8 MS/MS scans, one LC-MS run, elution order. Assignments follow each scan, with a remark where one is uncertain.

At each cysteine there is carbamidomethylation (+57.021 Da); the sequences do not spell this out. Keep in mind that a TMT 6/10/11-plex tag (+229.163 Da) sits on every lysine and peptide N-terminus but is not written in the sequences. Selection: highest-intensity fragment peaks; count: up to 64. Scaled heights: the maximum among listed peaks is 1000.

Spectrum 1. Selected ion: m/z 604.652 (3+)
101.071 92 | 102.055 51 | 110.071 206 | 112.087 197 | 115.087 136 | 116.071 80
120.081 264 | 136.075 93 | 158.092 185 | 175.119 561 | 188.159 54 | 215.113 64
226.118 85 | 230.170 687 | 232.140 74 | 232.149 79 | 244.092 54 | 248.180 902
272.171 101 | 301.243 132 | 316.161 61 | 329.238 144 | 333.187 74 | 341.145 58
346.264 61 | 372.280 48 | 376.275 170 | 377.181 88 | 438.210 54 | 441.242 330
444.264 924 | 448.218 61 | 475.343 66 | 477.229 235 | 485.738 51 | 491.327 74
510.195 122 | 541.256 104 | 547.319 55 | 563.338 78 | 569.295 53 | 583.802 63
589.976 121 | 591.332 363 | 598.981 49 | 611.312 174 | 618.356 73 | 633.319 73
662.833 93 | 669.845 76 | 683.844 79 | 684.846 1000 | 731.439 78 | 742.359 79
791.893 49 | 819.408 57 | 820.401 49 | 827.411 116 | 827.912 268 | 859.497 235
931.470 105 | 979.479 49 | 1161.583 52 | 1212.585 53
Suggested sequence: VDFPQDQLATLTGR plus a sodium ion in place of a proton (+21.982 Da), site not determined
ID confidence: probable, 90%
Source protein: Malate dehydrogenase, mitochondrial (Mdh2, P08249) | Species: Mus musculus | Precursor neutral mass: 1810.934 Da
Ion assignments: 101.071 Q immonium | 112.087 R-17 immonium | 120.081 F immonium | 158.092 y(1)-17 | 175.119 y(1) | 215.113 y(2)-17 | 226.118 int PQ | 230.170 tag ion | 232.140 y(2) | 301.243 a(1) | 316.161 y(3)-17 | 329.238 b(1) | 333.187 y(3) | 444.264 b(2) | 510.195 int FPQD(na) | 547.319 y(5) | 563.338 a(3) | 591.332 b(3) | 598.981 prec-17^3 | 611.312 y(11)^2 | 618.356 y(6) | 684.846 y(12)^2 | 731.439 y(7) | 742.359 y(13)^2 | 859.497 y(8) | 979.479 y(9)-17

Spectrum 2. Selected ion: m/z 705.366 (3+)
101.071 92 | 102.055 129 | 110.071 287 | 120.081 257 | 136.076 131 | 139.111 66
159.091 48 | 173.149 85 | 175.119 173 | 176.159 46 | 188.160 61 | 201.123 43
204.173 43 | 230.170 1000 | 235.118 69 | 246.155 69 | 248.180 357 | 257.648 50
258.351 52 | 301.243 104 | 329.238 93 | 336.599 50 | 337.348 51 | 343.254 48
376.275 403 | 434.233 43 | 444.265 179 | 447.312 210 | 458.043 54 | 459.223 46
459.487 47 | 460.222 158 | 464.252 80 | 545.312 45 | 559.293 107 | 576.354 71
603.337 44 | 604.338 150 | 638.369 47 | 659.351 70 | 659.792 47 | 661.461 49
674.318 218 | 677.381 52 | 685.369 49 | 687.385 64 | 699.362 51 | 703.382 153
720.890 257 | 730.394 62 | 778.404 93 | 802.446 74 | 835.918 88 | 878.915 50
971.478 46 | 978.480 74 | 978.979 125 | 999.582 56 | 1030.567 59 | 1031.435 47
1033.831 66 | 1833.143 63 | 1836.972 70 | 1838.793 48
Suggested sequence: VDDDLGTIESLEEAK with a sodium ion in place of a proton (+21.982 Da) (unlocalised)
ID confidence: probable, 90%
Source protein: Myosin-10 (Myh10, Q61879) | Species: Mus musculus | Precursor neutral mass: 2113.076 Da
Ion assignments: 102.055 E immonium | 230.170 tag ion | 301.243 a(1) | 329.238 b(1) | 376.275 y(1) | 444.265 b(2) | 447.312 y(2) | 559.293 b(3) | 576.354 y(3) | 674.318 b(4) | 687.385 y(4)-18 | 699.362 prec-18^3 | 720.890 y(11)^2 | 778.404 y(12)^2 | 835.918 y(13)^2

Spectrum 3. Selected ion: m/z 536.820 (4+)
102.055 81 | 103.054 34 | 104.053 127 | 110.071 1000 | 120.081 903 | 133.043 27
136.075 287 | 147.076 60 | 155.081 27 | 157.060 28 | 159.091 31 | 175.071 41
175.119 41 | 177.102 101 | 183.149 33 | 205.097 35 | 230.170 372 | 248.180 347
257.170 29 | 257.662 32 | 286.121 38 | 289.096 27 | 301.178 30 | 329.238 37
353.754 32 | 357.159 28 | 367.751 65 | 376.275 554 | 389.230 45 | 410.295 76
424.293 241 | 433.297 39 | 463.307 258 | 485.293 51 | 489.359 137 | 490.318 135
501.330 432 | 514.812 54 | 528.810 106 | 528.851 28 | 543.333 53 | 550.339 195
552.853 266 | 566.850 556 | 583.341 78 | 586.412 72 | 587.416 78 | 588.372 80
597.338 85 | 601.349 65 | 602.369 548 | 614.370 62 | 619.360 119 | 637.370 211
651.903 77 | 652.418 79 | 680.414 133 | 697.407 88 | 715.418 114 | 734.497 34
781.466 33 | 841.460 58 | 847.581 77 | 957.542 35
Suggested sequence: KFLPGMAVGFSSSK picked at isotope +1
ID confidence: secure, 99%
Explained intensity: 58% | Bond coverage: 11 of 13 | Source protein: Spermidine synthase (Srm, Q64674) | Species: Mus musculus | Precursor neutral mass: 2143.251 Da (M+1 peak)
Ion assignments: 104.053 M immonium | 120.081 F immonium | 147.076 int SS-28 | 155.081 int PG | 157.060 int SS-18 | 175.071 int SS | 177.102 int GF-28 | 205.097 int GF | 230.170 tag ion | 286.121 int PGM | 357.159 int PGMA | 367.751 b(2)^2 | 376.275 y(1) | 424.293 b(3)^2 | 463.307 y(2) | 501.330 b(5)^2 | 550.339 y(3) | 566.850 b(6)^2 | 602.369 b(7)^2 | 619.360 y(4)-18 | 637.370 y(4) | 651.903 b(8)^2 | 680.414 b(9)^2 | 734.497 b(2) | 841.460 y(6) | 847.581 b(3)

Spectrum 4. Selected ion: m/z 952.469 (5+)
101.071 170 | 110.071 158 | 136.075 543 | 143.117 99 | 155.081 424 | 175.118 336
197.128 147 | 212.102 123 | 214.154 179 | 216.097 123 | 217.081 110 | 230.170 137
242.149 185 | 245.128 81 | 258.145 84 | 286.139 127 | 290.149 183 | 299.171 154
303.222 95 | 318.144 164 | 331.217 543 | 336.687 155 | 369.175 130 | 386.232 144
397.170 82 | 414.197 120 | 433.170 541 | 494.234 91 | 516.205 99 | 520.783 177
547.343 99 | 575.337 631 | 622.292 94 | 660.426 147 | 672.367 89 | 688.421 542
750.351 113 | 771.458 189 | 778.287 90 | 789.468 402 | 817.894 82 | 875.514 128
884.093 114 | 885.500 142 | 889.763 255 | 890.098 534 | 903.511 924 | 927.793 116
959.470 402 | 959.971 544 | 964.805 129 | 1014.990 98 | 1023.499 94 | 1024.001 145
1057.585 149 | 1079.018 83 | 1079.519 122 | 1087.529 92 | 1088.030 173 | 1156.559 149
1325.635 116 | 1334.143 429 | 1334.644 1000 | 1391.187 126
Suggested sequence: TPFITNPGYDTEN(deam)GIQLPGTTHQQPSVGQQMIFEEHGFRR
ID confidence: favoured, 70%
Also possible: TPFITNPGYDTENGIQLPGTTHQQPSVGQQMIFEEHGFRR picked at isotope +1, outside chance, 10%
Precursor neutral mass: 4757.309 Da
Ion assignments (first sequence): 101.071 Q immonium | 110.071 H immonium | 136.075 Y immonium | 155.081 int PG | 175.118 y(1) | 212.102 int NP | 214.154 int IQ-28 | 216.097 int TN | 217.081 int DT | 230.170 tag ion | 242.149 int IQ | 245.128 int PF | 286.139 int N(deam)GI | 299.171 int GIQ | 303.222 a(1) | 318.144 int PGY | 331.217 b(1) | 336.687 y(5)^2 | 414.197 int N(deam)GIQ | 433.170 int PGYD | 494.234 int PGTTH | 547.343 a(3) | 575.337 b(3) | 622.292 int PGTTHQ | 660.426 a(4) | 672.367 y(5) | 688.421 b(4) | 771.458 b(5)-18 | 789.468 b(5) | 817.894 y(13)^2 | 875.514 a(6) | 885.500 b(6)-18 | 889.763 y(23)^3 | 890.098 y(23)^3 isotope | 903.511 b(6) | 959.470 y(16)^2 | 959.971 y(16)^2 isotope | 1014.990 y(17)-17^2 | 1023.499 y(17)^2 | 1024.001 y(17)^2 isotope | 1057.585 b(8) | 1079.018 y(18)-17^2 | 1079.519 y(18)-17^2 isotope | 1087.529 y(18)^2 | 1088.030 y(18)^2 isotope | 1325.635 y(23)-17^2 | 1334.143 y(23)^2 | 1334.644 y(23)^2 isotope

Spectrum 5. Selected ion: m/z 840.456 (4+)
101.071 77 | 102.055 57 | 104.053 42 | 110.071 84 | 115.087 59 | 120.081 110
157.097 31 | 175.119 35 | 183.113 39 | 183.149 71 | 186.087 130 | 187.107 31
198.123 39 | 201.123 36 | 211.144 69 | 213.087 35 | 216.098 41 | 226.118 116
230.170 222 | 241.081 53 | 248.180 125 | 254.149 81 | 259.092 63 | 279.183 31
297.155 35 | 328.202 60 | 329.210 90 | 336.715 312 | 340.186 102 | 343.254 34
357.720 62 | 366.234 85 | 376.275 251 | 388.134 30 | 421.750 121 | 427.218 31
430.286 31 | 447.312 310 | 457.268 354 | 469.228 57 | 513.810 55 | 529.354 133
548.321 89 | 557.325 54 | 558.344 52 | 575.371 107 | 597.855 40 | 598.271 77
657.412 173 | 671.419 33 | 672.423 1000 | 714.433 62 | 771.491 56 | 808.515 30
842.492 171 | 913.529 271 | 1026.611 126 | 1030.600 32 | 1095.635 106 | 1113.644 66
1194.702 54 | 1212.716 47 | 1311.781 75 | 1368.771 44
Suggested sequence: LSVQGQAISVVGSQSTMSPLEEEVPQAK picked at isotope +1
ID confidence: secure, 98%
Explained intensity: 75% | Bond coverage: 16 of 27 | Source protein: Symplekin (Sympk, Q80X82) | Species: Mus musculus | Precursor neutral mass: 3357.795 Da (M+1 peak)
Ion assignments: 101.071 Q immonium | 102.055 E immonium | 104.053 M immonium | 157.097 int VG | 183.113 int IS-18 | 183.149 int PL-28 | 186.087 int QG | 187.107 int SV | 198.123 int PQ-28 | 201.123 int IS | 211.144 int PL | 216.098 int SQ | 226.118 int PQ | 230.170 tag ion | 241.081 int EE-18 | 259.092 int EE | 297.155 int PQA | 328.202 y(4)-17^2 | 336.715 y(4)^2 | 340.186 int PLE | 343.254 b(1) | 376.275 y(1) | 388.134 int EEE | 427.218 int SPLE | 430.286 b(2) | 447.312 y(2) | 469.228 int PLEE | 529.354 b(3) | 558.344 y(3)-17 | 575.371 y(3) | 598.271 int PLEEE | 657.412 b(4) | 672.423 y(4) | 714.433 b(5) | 771.491 y(5) | 842.492 b(6) | 913.529 b(7) | 1026.611 b(8) | 1095.635 b(9)-18 | 1113.644 b(9) | 1194.702 b(10)-18 | 1212.716 b(10) | 1311.781 b(11)

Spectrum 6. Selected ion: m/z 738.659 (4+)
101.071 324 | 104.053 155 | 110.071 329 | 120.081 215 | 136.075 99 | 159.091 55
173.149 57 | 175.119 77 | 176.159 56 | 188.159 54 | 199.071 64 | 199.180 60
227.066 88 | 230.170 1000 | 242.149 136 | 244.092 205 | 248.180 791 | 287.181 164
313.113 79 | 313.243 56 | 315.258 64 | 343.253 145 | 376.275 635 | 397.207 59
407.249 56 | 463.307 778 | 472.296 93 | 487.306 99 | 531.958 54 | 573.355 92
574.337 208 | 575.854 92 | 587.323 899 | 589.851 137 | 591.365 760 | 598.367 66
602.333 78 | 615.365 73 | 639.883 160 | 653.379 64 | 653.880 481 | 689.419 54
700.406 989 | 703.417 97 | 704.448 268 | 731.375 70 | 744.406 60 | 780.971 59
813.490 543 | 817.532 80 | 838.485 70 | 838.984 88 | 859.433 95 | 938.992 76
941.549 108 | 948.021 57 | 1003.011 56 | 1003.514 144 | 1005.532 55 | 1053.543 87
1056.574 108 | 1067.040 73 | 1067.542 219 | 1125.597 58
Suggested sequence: LEDLLQDSMDEKEQLIQSK picked at isotope +2
ID confidence: secure, 99%
Explained intensity: 70% | Bond coverage: 15 of 18 | Source protein: Microtubule-actin cross-linking factor 1, isoforms 1/2/3/4 (Macf1, Q9QXZ0) | Species: Mus musculus | Precursor neutral mass: 2950.607 Da (M+2 peak)
Ion assignments: 101.071 Q immonium | 104.053 M immonium | 230.170 tag ion | 242.149 int LQ | 244.092 int QD | 287.181 y(3)-18^2 | 315.258 a(1) | 343.253 b(1) | 376.275 y(1) | 463.307 y(2) | 472.296 b(2) | 487.306 int EK | 573.355 y(3)-18 | 574.337 y(3)-17 | 587.323 b(3) | 591.365 y(3) | 602.333 int DEK | 615.365 int KEQ | 700.406 b(4) | 704.448 y(4) | 731.375 int DEKE | 744.406 int EKEQ | 780.971 y(9)^2 | 813.490 b(5) | 817.532 y(5) | 838.485 y(10)^2 | 838.984 y(10)^2 isotope | 941.549 b(6) | 1003.011 b(13)^2 | 1003.514 b(13)^2 isotope | 1056.574 b(7) | 1067.040 b(14)^2 | 1067.542 b(14)^2 isotope | 1125.597 y(15)^2

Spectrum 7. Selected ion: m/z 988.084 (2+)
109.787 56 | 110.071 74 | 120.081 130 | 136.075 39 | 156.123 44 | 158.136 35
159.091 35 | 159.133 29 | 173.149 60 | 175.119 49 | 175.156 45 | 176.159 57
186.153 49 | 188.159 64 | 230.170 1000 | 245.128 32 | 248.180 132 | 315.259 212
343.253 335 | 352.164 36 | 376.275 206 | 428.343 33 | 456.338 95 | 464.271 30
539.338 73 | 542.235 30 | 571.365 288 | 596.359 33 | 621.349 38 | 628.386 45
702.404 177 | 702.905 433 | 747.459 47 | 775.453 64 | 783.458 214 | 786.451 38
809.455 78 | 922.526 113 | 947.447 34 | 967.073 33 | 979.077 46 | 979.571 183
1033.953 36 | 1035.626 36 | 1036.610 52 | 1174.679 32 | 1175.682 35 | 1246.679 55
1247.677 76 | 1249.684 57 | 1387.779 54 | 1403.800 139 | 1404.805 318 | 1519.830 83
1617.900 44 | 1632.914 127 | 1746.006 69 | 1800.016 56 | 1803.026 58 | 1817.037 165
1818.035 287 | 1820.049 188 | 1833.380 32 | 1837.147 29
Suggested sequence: LLDGFFIRPFYK picked at isotope +1
ID confidence: secure, 99%
Explained intensity: 63% | Bond coverage: 9 of 11 | Precursor neutral mass: 1974.153 Da (M+1 peak)
Ion assignments: 120.081 F immonium | 136.075 Y immonium | 230.170 tag ion | 315.259 a(1) | 343.253 b(1) | 352.164 int GFF | 376.275 y(1) | 428.343 a(2) | 456.338 b(2) | 539.338 y(2) | 571.365 b(3) | 596.359 b(8)^2 | 628.386 b(4) | 702.404 y(9)^2 | 702.905 y(9)^2 isotope | 747.459 a(5) | 775.453 b(5) | 783.458 y(4) | 922.526 b(6) | 979.077 prec-17^2 | 979.571 prec-17^2 isotope | 1174.679 b(8)-17 | 1175.682 b(8)-17 isotope | 1403.800 y(9) | 1404.805 y(9) isotope

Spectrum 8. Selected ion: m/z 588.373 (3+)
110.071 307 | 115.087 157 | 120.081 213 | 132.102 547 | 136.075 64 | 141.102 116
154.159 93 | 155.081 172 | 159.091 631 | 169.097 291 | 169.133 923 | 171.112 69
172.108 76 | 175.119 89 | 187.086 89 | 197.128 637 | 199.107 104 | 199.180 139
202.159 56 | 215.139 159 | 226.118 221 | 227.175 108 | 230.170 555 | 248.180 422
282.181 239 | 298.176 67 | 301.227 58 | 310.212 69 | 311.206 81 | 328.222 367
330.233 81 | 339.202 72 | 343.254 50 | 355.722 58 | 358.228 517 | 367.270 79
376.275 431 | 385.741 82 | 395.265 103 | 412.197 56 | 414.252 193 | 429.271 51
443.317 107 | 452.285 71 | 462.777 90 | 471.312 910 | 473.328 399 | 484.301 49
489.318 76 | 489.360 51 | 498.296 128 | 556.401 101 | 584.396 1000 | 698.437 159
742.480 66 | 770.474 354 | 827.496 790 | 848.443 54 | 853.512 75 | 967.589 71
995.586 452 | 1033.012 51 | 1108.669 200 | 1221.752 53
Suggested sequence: QLLWGPALLITPVL
ID confidence: secure, 99%
Explained intensity: 73% | Bond coverage: 11 of 13 | Source protein: Lysosomal alpha-glucosidase (Gaa, P70699) | Species: Mus musculus | Precursor neutral mass: 1762.097 Da
Ion assignments: 132.102 y(1) | 141.102 int PA-28 | 155.081 int GP | 159.091 W immonium | 169.097 int PA | 169.133 int PV-28 | 171.112 int TP-28 | 197.128 int PV | 199.107 int TP | 199.180 int LL-28 | 215.139 int IT | 226.118 int GPA | 227.175 int LL | 230.170 tag ion | 282.181 int PAL | 298.176 int TPV | 310.212 y(3)-18 | 328.222 y(3) | 330.233 a(1) | 339.202 int GPAL | 358.228 b(1) | 395.265 int PALL | 412.197 int WGPA | 429.271 y(4) | 443.317 a(2) | 471.312 b(2) | 556.401 a(3) | 584.396 b(3) | 742.480 a(4) | 770.474 b(4) | 827.496 b(5) | 967.589 a(7) | 995.586 b(7) | 1108.669 b(8) | 1221.752 b(9)

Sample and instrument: The sample was sourced from Mus musculus. The sample: material: primary lung fibroblasts; tmt channels: control, hypoosmotic, hyperosmotic, low temperature, high temperature (duplicates) mixed in one run. The digesting enzyme was trypsin. Acquisition details: instrument Q Exactive, fragmentation HCD.